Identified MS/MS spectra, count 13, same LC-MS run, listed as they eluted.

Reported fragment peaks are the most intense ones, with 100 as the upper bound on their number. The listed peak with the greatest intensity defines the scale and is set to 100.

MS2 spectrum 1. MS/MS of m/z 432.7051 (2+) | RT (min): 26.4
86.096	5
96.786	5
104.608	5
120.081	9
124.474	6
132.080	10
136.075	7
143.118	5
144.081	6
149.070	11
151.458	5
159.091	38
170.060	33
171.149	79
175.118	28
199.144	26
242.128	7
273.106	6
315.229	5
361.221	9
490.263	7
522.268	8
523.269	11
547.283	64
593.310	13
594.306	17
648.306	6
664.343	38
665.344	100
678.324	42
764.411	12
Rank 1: WMGESVR
Reliability: high, 99%
Intensity explained: 30%; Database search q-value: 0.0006
Marked peaks:
- 159.091: immonium W
- 175.118: y1+
- 361.221: y3+
- 490.263: y4+
- 547.283: y5+
- 678.324: y6+

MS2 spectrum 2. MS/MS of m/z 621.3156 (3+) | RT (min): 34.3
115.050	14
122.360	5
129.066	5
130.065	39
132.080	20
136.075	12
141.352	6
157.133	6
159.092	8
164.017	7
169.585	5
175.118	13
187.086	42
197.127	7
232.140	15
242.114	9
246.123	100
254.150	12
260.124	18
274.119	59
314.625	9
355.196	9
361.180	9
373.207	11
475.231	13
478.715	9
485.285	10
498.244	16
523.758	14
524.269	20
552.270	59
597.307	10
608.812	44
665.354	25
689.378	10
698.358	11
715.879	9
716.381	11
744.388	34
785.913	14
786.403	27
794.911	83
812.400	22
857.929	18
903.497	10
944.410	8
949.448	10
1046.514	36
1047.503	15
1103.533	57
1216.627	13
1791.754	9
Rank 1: SWTGTIIGPHNTVHEGR
Reliability: high, 99%
Intensity explained: 71%; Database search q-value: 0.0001
Marked peaks:
- 159.092: immonium W
- 175.118: y1+
- 232.140: y2+
- 242.114: int TGT-H2O
- 246.123: a2+
- 260.124: int TGT
- 274.119: b2+
- 361.180: y3+
- 373.207: int TGTI
- 475.231: y8++
- 498.244: y4+
- 523.758: y9++
- 552.270: y10++
- 597.307: y5+
- 608.812: y11++
- 665.354: y12++
- 698.358: y6+
- 715.879: y13++
- 716.381: y13++ M+1
- 744.388: y14++
- 785.913: y15-H2O++
- 786.403: y15-NH3++
- 794.911: y15++
- 812.400: y7+
- 949.448: y8+
- 1046.514: y9+
- 1103.533: y10+
- 1216.627: y11+

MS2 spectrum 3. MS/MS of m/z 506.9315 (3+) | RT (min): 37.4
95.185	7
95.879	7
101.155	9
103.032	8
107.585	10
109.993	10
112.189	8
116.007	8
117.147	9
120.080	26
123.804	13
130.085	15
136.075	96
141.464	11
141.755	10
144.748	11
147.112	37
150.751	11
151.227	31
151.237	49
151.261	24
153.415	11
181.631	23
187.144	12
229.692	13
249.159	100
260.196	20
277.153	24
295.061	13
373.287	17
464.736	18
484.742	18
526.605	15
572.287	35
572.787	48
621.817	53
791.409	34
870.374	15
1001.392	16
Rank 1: LYVSAGHSESDLLK
Reliability: high, 99%
Intensity explained: 59%; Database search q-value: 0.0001; Organism: Arabidopsis thaliana
Marked peaks:
- 130.085: y1-NH3+
- 136.075: immonium Y
- 147.112: y1+
- 187.144: y3++
- 249.159: a2+
- 260.196: y2+
- 277.153: b2+
- 373.287: y3+
- 464.736: y8++
- 484.742: y9-NH3++
- 572.287: y11++
- 572.787: y11++ M+1
- 621.817: y12++
- 791.409: y7+

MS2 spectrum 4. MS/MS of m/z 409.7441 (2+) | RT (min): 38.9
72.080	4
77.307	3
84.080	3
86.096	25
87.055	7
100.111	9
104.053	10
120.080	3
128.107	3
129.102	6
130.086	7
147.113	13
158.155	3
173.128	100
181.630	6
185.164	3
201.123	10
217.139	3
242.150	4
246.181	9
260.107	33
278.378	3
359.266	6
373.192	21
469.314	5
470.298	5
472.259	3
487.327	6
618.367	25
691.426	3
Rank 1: SLMQIVK
Reliability: high, 98%
Intensity explained: 87%; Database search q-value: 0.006
Marked peaks:
- 72.080: immonium V
- 84.080: immonium K-NH3
- 86.096: immonium L/I
- 104.053: immonium M
- 129.102: y1-H2O+
- 130.086: y1-NH3+
- 147.113: y1+
- 173.128: a2+
- 201.123: b2+
- 242.150: int QI
- 246.181: y2+
- 260.107: int MQ
- 359.266: y3+
- 373.192: int LMQ
- 469.314: y4-H2O+
- 470.298: y4-NH3+
- 472.259: int MQIV
- 487.327: y4+
- 618.367: y5+

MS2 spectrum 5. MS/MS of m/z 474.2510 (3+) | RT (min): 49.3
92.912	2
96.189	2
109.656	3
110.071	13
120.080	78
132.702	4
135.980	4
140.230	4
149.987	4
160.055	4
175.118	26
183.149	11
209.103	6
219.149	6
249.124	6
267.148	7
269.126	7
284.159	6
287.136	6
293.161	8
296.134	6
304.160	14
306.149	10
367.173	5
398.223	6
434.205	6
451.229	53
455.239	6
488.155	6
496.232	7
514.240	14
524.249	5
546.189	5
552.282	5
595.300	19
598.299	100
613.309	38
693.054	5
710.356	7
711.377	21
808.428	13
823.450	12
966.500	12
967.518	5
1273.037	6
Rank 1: VFAHSAPIFFER
Reliability: high, 99%
Intensity explained: 76%; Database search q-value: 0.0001
Marked peaks:
- 110.071: immonium H
- 120.080: immonium F
- 175.118: y1+
- 209.103: int AH
- 219.149: a2+
- 287.136: y2-NH3+
- 296.134: int AHS
- 304.160: y2+
- 367.173: int AHSA
- 434.205: y3-NH3+
- 451.229: y3+
- 455.239: b4+
- 552.282: y9++
- 595.300: b6-H2O+
- 598.299: y4+
- 613.309: b6+
- 710.356: b7+
- 711.377: y5+
- 808.428: y6+
- 823.450: b8+
- 966.500: y8+

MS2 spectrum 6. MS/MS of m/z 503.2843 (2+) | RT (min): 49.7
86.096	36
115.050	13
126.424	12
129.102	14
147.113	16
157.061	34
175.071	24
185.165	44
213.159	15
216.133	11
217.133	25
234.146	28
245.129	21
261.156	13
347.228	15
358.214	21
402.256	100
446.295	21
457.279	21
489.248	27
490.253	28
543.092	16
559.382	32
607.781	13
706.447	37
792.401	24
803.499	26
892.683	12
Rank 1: SDPFLVISK
Reliability: high, 99%
Intensity explained: 72%; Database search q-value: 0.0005
Marked peaks:
- 86.096: immonium L/I
- 129.102: y1-H2O+
- 147.113: y1+
- 175.071: a2+
- 185.165: int LV-CO
- 213.159: int LV
- 216.133: y2-H2O+
- 217.133: int PF-CO
- 234.146: y2+
- 245.129: int PF
- 347.228: y3+
- 358.214: int PFL
- 402.256: y7++
- 446.295: y4+
- 457.279: int PFLV
- 559.382: y5+
- 706.447: y6+
- 803.499: y7+

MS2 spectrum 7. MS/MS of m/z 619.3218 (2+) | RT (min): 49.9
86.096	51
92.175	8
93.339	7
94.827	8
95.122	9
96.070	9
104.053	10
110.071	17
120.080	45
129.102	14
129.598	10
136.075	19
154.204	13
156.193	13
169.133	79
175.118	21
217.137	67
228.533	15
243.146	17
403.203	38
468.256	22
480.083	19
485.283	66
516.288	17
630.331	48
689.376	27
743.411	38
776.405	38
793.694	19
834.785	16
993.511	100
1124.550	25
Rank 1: LMSYLNLGGNR
Reliability: high, 99%
Intensity explained: 48%; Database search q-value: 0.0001
Marked peaks:
- 86.096: immonium L/I
- 104.053: immonium M
- 136.075: immonium Y
- 175.118: y1+
- 217.137: a2+
- 403.203: y4+
- 516.288: y5+
- 630.331: y6+
- 743.411: y7+
- 993.511: y9+
- 1124.550: y10+

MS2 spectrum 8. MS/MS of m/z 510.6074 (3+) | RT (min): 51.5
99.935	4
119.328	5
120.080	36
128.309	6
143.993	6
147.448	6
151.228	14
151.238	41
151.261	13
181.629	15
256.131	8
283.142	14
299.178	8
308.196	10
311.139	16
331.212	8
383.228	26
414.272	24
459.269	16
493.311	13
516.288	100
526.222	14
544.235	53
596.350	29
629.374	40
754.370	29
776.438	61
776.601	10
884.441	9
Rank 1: SPASSNPLFLGGAGVR
Reliability: fairly high, 90%
Intensity explained: 58%; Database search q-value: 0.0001
Marked peaks:
- 120.080: immonium F
- 256.131: b3+
- 331.212: y3+
- 459.269: y5+
- 516.288: y6+
- 526.222: b6-H2O+
- 544.235: b6+
- 629.374: y7+
- 754.370: b8+
- 776.438: y8+

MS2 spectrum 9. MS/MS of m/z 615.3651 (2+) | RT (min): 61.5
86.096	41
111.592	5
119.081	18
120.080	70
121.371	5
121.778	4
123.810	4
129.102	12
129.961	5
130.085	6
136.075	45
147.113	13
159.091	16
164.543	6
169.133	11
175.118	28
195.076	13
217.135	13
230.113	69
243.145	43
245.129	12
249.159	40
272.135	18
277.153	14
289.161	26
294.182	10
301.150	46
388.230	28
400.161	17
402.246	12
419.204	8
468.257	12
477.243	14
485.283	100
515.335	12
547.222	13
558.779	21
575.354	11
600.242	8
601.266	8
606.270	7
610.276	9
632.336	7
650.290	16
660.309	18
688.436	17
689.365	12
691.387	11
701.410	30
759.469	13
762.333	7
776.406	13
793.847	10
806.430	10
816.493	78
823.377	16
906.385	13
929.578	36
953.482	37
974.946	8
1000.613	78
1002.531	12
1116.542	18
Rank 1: TQALGAISSLIR
Reliability: high, 99%
Intensity explained: 31%; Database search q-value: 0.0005
Marked peaks:
- 86.096: immonium L/I
- 175.118: y1+
- 230.113: b2+
- 301.150: b3+
- 575.354: y5+
- 688.436: y6+
- 759.469: y7+
- 816.493: y8+
- 929.578: y9+
- 1000.613: y10+

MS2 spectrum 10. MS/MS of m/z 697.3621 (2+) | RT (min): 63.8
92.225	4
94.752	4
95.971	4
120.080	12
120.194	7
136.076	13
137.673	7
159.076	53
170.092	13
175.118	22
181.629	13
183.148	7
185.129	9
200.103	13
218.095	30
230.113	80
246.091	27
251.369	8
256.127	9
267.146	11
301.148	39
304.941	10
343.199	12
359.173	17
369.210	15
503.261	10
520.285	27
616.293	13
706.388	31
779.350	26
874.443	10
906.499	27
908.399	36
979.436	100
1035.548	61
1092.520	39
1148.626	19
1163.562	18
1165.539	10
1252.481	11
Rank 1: NMIESLSVPTFR
Reliability: high, 99%
Intensity explained: 32%; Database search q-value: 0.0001
Marked peaks:
- 120.080: immonium F
- 175.118: y1+
- 218.095: a2+
- 246.091: b2+
- 359.173: b3+
- 503.261: y4-NH3+
- 520.285: y4+
- 706.388: y6+
- 906.499: y8+
- 1035.548: y9+
- 1148.626: y10+

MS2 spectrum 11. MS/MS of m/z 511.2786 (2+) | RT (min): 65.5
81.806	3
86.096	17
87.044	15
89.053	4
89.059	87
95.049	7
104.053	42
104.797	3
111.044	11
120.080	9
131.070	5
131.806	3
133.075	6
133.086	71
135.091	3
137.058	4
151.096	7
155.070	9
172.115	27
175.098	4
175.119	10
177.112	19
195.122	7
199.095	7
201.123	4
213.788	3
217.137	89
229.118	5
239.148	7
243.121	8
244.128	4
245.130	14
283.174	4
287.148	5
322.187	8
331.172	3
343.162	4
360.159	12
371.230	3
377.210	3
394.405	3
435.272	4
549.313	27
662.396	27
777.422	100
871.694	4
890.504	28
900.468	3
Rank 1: MLDINLFR
Reliability: high, 99%
Intensity explained: 53%; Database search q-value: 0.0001
Marked peaks:
- 86.096: immonium L/I
- 104.053: immonium M
- 120.080: immonium F
- 175.119: y1+
- 201.123: int LD-CO
- 217.137: a2+
- 229.118: int LD
- 245.130: b2+
- 322.187: y2+
- 343.162: int DIN
- 360.159: b3+
- 435.272: y3+
- 549.313: y4+
- 662.396: y5+
- 777.422: y6+
- 890.504: y7+

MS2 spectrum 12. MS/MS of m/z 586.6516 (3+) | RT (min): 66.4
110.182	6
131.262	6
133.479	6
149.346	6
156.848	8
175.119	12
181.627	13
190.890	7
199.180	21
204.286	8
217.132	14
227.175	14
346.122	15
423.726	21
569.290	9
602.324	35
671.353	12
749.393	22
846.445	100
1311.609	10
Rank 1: LLVSEELQPFGEQLR
Reliability: fairly high, 90%
Intensity explained: 73%; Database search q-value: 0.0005
Marked peaks:
- 175.119: y1+
- 199.180: a2+
- 227.175: b2+
- 346.122: int SEE
- 423.726: y7++
- 602.324: y5+
- 671.353: b6+
- 749.393: y6+
- 846.445: y7+

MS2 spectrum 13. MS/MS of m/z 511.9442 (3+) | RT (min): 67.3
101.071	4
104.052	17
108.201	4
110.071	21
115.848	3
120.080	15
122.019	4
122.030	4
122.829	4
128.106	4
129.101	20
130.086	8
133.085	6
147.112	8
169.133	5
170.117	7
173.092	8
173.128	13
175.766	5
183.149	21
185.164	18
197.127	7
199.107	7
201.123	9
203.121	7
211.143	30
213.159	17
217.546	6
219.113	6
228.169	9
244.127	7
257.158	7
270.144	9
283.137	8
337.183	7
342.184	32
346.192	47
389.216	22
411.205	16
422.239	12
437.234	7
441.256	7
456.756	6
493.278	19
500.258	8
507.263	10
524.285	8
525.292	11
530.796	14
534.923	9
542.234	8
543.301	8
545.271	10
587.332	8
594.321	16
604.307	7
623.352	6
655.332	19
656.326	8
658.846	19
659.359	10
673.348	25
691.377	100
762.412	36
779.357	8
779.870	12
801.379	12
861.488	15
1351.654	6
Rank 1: ISMPIMVAPTAFQK
Reliability: high, 99%
Intensity explained: 63%; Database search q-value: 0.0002
Marked peaks:
- 101.071: immonium Q
- 104.052: immonium M
- 120.080: immonium F
- 129.101: y1-H2O+
- 130.086: y1-NH3+
- 147.112: y1+
- 173.092: int TA
- 173.128: a2+
- 183.149: int PI-CO
- 199.107: int PT
- 201.123: b2+
- 211.143: int PI
- 219.113: int AF
- 257.158: y2-H2O+
- 270.144: int APT
- 337.183: y6-H2O++
- 342.184: int MPI
- 346.192: y6++
- 411.205: b4-H2O+
- 422.239: y3+
- 493.278: y4+
- 524.285: b5-H2O+
- 545.271: int PTAFQ
- 594.321: y5+
- 655.332: b6-H2O+
- 658.846: y12-NH3++
- 673.348: b6+
- 691.377: y6+
- 762.412: y7+
- 861.488: y8+

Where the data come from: The sample was sourced from Arabidopsis thaliana. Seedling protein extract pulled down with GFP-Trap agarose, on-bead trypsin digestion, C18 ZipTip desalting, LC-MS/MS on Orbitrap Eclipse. Protein digestion was performed with trypsin. The spectra come from Orbitrap Eclipse, and fragmentation was by HCD.